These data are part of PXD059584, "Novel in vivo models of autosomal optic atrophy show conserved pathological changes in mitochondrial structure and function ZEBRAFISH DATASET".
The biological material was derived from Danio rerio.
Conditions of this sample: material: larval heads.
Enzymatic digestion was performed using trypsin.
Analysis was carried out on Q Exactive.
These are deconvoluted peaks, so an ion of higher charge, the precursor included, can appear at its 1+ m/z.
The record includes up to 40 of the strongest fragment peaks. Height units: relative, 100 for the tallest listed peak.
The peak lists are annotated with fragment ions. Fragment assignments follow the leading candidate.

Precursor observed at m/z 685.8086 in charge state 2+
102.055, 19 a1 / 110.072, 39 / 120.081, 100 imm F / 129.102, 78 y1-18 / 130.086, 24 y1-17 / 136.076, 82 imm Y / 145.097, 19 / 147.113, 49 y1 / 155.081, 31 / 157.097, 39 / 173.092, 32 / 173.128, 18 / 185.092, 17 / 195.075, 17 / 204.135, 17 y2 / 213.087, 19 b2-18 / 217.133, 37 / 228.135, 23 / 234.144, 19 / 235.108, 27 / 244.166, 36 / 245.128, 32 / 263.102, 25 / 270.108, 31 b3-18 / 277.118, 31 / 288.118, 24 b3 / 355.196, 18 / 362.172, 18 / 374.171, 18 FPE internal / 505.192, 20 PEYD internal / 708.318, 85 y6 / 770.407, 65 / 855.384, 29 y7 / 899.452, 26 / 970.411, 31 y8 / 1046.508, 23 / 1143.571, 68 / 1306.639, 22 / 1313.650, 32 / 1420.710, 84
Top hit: ETGLDFPEYDGK [very strong]
PTMs: none; Calculated mass: 1369.6038 Da; Error: -0.8 ppm; Cleavages seen: 6 of 11; Source protein: Calsequestrin (casq1b, F6P0J3); Location: 21-32; Neutral mass: 1369.603 Da; Peptide ends: one end was not made by the enzyme; Stretches of unproven order: E1-G3, P7-D10